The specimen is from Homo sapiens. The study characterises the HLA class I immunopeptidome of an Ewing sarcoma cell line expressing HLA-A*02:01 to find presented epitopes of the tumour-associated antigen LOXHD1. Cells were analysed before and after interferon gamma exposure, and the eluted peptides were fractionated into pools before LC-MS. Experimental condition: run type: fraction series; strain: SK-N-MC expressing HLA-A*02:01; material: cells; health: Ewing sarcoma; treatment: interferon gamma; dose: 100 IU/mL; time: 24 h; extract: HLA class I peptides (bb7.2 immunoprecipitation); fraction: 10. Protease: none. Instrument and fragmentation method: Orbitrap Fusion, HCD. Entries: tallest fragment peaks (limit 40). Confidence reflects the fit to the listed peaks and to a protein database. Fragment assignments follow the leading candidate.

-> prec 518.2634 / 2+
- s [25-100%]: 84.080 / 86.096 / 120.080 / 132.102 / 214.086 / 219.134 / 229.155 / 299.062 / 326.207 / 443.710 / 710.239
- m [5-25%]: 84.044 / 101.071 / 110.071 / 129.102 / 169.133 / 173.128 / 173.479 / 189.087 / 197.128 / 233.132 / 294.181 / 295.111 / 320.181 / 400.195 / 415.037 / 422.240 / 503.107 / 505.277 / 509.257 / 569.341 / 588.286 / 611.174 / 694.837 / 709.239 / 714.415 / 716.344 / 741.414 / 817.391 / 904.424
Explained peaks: y1 (132.102), y2 (219.134), y3 (320.181), y7 (741.414), b2 (295.111), b5 (588.286), b6 (716.344), b7 (817.391), b8 (904.424), precursor-H2O²⁺ (509.257), int PPV (294.181), int PPVQ (422.240), imm Q-NH3 (84.044), imm L/I (86.096), imm Q (101.071), imm F (120.080)
Proposed peptides: {"FM[Oxidation]PPVQTSI": 0.99}
Modifications: oxidation on M2
Calculated mass: 1034.5107 Da
Backbone bonds with an ion: 5 of 8
Protein match: Zinc finger E-box-binding homeobox 2 (ZEB2, O60315)
Species: Homo sapiens
Observed mass: 1034.512 Da